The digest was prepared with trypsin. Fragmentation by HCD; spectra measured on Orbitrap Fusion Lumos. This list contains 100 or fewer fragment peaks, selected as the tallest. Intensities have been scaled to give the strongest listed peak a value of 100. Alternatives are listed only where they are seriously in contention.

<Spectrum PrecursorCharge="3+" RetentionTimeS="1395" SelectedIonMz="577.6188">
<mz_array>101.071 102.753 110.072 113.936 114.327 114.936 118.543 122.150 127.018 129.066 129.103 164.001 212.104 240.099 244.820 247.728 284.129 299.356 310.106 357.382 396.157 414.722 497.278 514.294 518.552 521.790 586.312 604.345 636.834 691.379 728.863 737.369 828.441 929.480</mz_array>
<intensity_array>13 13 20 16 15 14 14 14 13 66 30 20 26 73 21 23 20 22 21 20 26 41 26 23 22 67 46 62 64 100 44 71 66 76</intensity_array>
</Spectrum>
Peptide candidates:
  EQSNTEITHSGTATVR (confidence 99%)
Molecular formula: C69H115N23O29
Intensity explained: 61%
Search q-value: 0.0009
Observed mass: 1729.835 Da
Matched peaks: 691.379 (y7), 929.480 (y9), 240.099 (b2-H2O), 737.369 (y14^2+), 521.790 (y10^2+), 828.441 (y8), 636.834 (y12^2+), 604.345 (y6), 586.312 (y11^2+), 728.863 (y14-NH3^2+), 414.722 (y8^2+), 110.072 (imm H), 101.071 (imm Q)